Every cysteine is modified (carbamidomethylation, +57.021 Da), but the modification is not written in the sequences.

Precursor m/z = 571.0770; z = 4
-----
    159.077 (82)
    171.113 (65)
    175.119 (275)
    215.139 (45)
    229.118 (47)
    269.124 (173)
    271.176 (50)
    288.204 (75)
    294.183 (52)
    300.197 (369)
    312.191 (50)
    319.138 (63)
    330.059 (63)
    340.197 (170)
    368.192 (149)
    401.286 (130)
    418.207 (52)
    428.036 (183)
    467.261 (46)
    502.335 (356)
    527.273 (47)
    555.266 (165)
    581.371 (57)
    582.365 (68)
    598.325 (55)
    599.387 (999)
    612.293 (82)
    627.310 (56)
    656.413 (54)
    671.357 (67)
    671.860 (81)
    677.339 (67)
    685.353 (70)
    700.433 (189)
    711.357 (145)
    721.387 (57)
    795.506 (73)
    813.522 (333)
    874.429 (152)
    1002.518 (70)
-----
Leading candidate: FGNVHGVYKPGNVVLTPTILR
Certainty: near certain, 99%
Molecular formula: C106H169N29O27
Calculated monoisotopic mass: 2280.2743 Da
Share of listed intensity explained: 82%
Backbone bonds with an ion: 15 of 20
Precursor neutral mass: 2280.279 Da
Specificity: one end was not made by the enzyme
Order not shown by the fragments: F1-N3, P10-V13
Ions assigned: 175.119 [y1], 215.139 [int(LT)], 269.124 [int(PGN)], 271.176 [y2-NH3], 288.204 [y2], 294.183 [int(LTP-H2O)], 300.197 [y5²⁺], 312.191 [int(LTP)], 319.138 [b3], 368.192 [int(PGNV)], 401.286 [y3], 418.207 [b4], 467.261 [int(PGNVV)], 502.335 [y4], 527.273 [a5], 555.266 [b5], 581.371 [y5-H2O], 582.365 [y5-NH3], 599.387 [y5], 612.293 [b6], 627.310 [b12-NH3²⁺], 685.353 [b13²⁺], 700.433 [y6], 711.357 [b7], 795.506 [y7-H2O], 813.522 [y7], 874.429 [b8], 1002.518 [b9]

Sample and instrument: In terms of species, the sample is from Klebsiella pneumoniae. Recorded for this sample: extract: phosphopeptide enrichment. Digested with trypsin. The mass spectrometer used for acquisition was TripleTOF 5600.